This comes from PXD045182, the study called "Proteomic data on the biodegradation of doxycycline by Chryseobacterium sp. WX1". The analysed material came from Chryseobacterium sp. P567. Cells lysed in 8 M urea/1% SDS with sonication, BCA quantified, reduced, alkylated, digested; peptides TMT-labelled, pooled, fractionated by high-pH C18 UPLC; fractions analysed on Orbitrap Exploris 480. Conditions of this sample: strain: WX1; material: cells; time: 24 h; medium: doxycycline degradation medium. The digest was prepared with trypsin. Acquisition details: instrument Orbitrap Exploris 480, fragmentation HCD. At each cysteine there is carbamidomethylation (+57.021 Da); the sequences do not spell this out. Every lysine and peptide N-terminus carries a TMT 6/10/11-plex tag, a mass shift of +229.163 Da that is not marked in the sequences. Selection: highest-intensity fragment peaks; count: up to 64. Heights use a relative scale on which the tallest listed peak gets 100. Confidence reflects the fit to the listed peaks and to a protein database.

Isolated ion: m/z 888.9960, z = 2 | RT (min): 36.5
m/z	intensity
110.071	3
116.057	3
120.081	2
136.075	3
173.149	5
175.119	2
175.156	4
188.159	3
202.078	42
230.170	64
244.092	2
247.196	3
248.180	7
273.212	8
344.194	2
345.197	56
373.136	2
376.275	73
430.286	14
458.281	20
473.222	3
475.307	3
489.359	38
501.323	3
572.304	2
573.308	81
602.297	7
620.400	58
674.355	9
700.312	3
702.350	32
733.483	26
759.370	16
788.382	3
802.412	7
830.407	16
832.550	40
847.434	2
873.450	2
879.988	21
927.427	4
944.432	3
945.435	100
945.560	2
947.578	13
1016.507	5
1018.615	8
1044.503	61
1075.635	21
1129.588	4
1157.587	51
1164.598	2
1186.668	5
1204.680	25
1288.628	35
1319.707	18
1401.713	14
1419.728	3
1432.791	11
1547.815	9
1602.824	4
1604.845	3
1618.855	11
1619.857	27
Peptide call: DIDEGADVIMIK - 99%
PTMs: only the fixed ones
Explained intensity: 84%
Protein match: Delta-aminolevulinic acid dehydratase (hemB, A0AAD1DWB5)
Position in protein: 242-253
Explained peaks:
y1 +K	376.275
y2 +I	489.359
y3 +M	620.400
y4 +I	733.483
y5 +V	832.550
y6 +D	947.578
y7 +A	1018.615
y8 +G	1075.635
y9 +E	1204.680
y10 +D	1319.707
y11 +I	1432.791
b1 +D	345.197
b2 +I	458.281
b3 +D	573.308
b4 +E	702.350
b5 +G	759.370
b6 +A	830.407
b7 +D	945.435
b8 +V	1044.503
b9 +I	1157.587
b10 +M	1288.628
b11 +I	1401.713
y9-H2O	1186.668
b7-H2O	927.427
a2	430.286
a4	674.355
a6	802.412
a8	1016.507
a9	1129.588
prec-H2O 2+	879.988
GAD internal	244.092
DEGA internal	373.136
intact tag	230.170